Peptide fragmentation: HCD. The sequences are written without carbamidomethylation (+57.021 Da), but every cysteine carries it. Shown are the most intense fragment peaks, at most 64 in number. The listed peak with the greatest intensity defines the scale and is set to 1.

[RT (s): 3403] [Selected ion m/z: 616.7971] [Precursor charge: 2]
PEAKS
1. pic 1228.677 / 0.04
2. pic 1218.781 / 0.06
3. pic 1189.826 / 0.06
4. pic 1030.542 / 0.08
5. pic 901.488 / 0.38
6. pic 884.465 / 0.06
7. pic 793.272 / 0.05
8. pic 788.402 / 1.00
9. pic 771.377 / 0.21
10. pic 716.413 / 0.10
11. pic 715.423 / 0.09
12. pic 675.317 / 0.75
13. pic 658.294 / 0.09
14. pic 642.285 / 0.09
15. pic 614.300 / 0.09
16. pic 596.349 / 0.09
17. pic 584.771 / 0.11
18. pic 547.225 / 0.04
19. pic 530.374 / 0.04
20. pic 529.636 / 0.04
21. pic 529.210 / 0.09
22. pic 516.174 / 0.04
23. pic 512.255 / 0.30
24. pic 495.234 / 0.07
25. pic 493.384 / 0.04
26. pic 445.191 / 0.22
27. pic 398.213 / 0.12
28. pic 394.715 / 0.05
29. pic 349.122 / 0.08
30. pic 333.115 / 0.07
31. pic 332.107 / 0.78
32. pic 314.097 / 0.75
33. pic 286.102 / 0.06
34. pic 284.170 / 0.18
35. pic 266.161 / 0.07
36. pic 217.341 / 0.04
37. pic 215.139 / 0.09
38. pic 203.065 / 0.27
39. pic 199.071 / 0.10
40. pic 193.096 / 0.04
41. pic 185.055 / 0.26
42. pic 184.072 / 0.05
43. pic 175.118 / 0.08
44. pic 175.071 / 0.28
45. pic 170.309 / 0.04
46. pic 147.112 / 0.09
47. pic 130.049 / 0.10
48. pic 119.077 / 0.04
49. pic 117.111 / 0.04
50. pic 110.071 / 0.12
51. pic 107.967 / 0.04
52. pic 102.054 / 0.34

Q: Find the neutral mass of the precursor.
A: Using (m/z − 1.00728) × 2, the mass is 1231.580 Da.

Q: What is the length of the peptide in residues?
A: 10 residues.

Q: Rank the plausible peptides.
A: DSEILYNNHK
Match probability: 0.99

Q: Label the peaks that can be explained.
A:
mz,ion
147.112,y1
284.170,y2
398.213,y3
512.255,y4
675.317,y5
788.402,y6
901.488,y7
203.065,b2
332.107,b3
445.191,b4
266.161,y2-18
658.294,y5-17
771.377,y6-17
884.465,y7-17
185.055,b2-18
314.097,b3-18
175.071,a2
529.210,internal-YNNH
102.054,E immonium
110.071,H immonium

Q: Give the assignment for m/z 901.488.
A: Ion y7 is the peak at m/z 901.488: the last 7 residues (ILYNNHK), charge 1+.